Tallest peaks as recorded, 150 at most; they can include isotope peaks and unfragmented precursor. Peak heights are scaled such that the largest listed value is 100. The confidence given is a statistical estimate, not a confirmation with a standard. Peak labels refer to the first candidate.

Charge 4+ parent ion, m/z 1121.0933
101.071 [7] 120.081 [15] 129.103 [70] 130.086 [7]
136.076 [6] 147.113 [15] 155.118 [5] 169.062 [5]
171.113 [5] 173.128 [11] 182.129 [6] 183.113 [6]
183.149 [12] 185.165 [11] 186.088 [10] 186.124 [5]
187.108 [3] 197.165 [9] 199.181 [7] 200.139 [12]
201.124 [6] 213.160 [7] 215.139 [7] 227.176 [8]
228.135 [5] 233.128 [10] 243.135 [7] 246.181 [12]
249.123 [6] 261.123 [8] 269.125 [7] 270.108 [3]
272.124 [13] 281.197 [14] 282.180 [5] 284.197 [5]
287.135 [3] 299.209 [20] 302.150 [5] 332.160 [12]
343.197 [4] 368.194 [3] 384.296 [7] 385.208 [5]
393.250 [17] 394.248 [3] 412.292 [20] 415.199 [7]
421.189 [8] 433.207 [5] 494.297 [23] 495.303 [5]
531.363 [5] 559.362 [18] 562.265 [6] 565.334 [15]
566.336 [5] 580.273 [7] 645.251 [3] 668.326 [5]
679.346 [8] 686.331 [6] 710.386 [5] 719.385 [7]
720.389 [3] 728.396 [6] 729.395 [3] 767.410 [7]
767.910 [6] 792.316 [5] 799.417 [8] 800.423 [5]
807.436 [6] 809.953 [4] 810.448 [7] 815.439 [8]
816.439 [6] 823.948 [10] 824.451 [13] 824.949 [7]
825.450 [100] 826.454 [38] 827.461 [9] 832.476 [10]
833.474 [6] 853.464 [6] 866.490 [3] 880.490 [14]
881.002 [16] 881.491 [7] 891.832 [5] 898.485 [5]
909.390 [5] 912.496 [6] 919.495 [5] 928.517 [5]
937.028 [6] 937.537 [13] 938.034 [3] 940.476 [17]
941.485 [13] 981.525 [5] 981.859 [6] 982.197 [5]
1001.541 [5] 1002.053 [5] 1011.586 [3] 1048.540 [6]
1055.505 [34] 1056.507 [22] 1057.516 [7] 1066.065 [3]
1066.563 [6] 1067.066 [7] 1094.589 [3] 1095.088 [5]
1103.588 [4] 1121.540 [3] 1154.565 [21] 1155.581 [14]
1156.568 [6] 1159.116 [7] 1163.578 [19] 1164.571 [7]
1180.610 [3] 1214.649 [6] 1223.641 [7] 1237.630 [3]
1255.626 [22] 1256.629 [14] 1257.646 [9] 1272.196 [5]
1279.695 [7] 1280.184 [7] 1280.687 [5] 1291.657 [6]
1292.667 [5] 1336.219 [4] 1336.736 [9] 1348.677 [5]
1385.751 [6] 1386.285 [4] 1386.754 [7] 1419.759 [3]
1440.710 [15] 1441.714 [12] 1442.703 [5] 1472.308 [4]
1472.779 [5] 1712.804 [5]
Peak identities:
y(1)	147.113
y(2)	246.181
y(3)	393.250
y(4)	494.297
y(5)	565.334
y(6)	728.396
y(7)	825.450
y(8)	940.476
y(9)	1055.505
y(10)	1154.565
y(11)	1255.626
y(13)	1440.710
b(2)	200.139
b(3)	299.209
b(4)	412.292
b(5)	559.362
b(6)	719.385
b(7)	832.476
b(8)	919.495
b(9)	1048.540
b(10)	1163.578
b(11)	1291.657
b(12)	1419.759
b(12)++	710.386
b(13)++	767.410
b(14)++	823.948
b(15)++	880.490
b(16)++	937.028
b(17)++	1001.541
b(18)++	1066.065
b(19)++	1094.589
b(22)++	1279.695
b(22)+++	853.464
b(23)++	1336.219
b(24)++	1385.751
b(26)+++	981.525
y(1)-H2O	129.103
y(1)-NH3	130.086
y(7)-H2O	807.436
b(2)-H2O	182.129
b(2)-NH3	183.113
b(3)-H2O	281.197
b(3)-NH3	282.180
b(7)-NH3	815.439
b(16)-NH3++	928.517
b(21)-NH3++	1214.649
a(4)	384.296
a(5)	531.363
internal AV	171.113
internal LS-CO	173.128
internal VL-CO	185.165
internal GQ	186.088
internal GK	186.124
internal II-CO	199.181
internal LS	201.124
internal VL	213.160
internal LE-CO	215.139
internal II	227.176
internal NI	228.135
internal PY-CO	233.128
internal LE	243.135
internal TF	249.123
internal PY	261.123
internal GQT-H2O	269.125
internal VGD	272.124
internal AVL	284.197
internal GQT	287.135
internal PYA	332.160
internal LVGD	385.208
internal LFC[+57.0215]	421.189
internal PYAT	433.207
internal PYATF	580.273
internal PYATFV	679.346
imm Q	101.071
imm F	120.081
imm Y	136.076
y(4) 13C	495.303
y(5) 13C	566.336
b(6) 13C	720.389
y(6) 13C	729.395
b(13)++ 13C	767.910
b(7)-NH3 13C	816.439
b(14)++ 13C	824.451
b(14)++ 13C2	824.949
y(7) 13C	826.454
y(7) 13C2	827.461
b(7) 13C	833.474
b(16)++ 13C	937.537
b(16)++ 13C2	938.034
y(8) 13C	941.485
b(26)+++ 13C	981.859
b(26)+++ 13C2	982.197
y(9) 13C	1056.507
y(9) 13C2	1057.516
b(18)++ 13C	1066.563
b(18)++ 13C2	1067.066
b(19)++ 13C	1095.088
b(10) 13C	1164.571
y(11) 13C	1256.629
b(11) 13C	1292.667
y(13) 13C	1441.714
Call: KAVLFC[+57.0215]LSEDKKNIILEEGKEILVGDVGQTVDDPYATFVK
Match probability: 0.99
Other candidates: none
Elemental formula: C202H326N48O64S
Calculated mass: 4480.3451 Da
Taxon: Homo sapiens
Measured neutral mass: 4480.344 Da
Order not fixed by the main ion series: K1-A2, K20-I22, G25-D26, G28-Q29

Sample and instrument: Material from Homo sapiens was analysed. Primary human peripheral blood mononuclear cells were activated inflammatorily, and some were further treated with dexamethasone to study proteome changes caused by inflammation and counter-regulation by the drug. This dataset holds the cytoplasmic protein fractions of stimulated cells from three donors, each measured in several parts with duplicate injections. Sample details: material: peripheral blood mononuclear cells; treatment: inflammatory stimulation; extract: cytoplasmic protein fraction; method: Q Exactive, shotgun LC-MS/MS. Proteins were cut into peptides with trypsin. The peptide ions were fragmented by HCD.